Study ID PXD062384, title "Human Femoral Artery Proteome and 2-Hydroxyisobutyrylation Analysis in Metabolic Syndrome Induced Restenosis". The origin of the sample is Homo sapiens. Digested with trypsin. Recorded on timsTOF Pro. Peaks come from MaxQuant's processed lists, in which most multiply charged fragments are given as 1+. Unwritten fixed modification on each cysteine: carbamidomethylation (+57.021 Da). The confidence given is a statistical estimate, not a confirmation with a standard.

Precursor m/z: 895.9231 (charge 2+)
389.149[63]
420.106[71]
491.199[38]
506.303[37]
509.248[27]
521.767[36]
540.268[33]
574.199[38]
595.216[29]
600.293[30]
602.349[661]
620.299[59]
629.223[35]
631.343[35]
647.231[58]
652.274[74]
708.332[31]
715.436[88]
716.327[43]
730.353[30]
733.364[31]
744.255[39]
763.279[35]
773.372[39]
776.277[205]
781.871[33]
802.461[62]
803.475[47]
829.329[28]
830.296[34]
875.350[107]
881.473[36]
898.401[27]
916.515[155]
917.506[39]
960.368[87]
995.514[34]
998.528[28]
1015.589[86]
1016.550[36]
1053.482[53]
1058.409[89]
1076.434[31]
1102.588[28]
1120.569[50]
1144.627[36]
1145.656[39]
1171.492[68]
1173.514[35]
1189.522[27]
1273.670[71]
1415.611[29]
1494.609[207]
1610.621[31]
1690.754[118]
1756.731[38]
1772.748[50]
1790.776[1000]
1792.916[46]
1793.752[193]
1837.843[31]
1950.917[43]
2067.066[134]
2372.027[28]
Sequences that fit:
1. DICEEQ(+0.98)VNSLPGSITK (prob. 99%)
Calculated monoisotopic mass: 1789.8404 Da | Explained intensity: 37% | Cleavages seen: 9 of 15 | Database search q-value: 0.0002 | Protein match: Complement C3 (C3, P01024) | Residues: 1156-1171 | Species: Homo sapiens
Peaks accounted for: 602.349 is y6, 715.436 is y7, 802.461 is y8, 916.515 is y9, 1015.589 is y10, 1144.627 is y11, 1273.670 is y12, 781.871 is y14²⁺, 389.149 is b3, 647.231 is b5, 776.277 is b6, 875.350 is b7, 1076.434 is b9, 1189.522 is b10, 773.372 is y14-NH3²⁺, 629.223 is b5-H2O, 1058.409 is b9-H2O, 1171.492 is b10-H2O